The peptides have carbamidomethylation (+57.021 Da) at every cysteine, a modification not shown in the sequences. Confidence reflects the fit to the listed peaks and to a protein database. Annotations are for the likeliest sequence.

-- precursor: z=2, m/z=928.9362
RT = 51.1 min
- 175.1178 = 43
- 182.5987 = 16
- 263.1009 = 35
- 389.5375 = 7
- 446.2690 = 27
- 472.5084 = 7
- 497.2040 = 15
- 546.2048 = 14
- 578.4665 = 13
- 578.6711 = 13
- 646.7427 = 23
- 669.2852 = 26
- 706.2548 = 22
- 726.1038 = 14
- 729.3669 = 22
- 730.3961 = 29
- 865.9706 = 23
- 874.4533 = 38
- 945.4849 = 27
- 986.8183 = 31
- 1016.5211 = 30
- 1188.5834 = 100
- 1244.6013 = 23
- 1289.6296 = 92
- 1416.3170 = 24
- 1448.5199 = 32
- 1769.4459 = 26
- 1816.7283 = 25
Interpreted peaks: 175.12 -> y1 +R; 446.27 -> y4 +SLA; 874.45 -> y8; 945.48 -> y9 +A; 1016.52 -> y10 +A; 1188.58 -> y12 +DG; 1289.63 -> y13 +T; 669.29 -> b6; 263.10 -> int FD
Sequence: AAFDYTDGAAEGEISLAR
Assignment confidence: probable
Not ruled out: none
Formula: C80H121N21O30
Error: -0.5 ppm
Share of listed intensity explained: 53%
Bonds covered: 7 of 17
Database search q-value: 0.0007
Neutral mass: 1855.858 Da
Order not shown by the fragments: A1-Y5, D7-G8, E11-I14, S15-A17

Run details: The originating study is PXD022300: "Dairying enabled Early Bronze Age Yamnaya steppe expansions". The sample: organism: Homo sapiens; material: dental calculus (ancient). Digest: trypsin. Recorded on Q Exactive HF.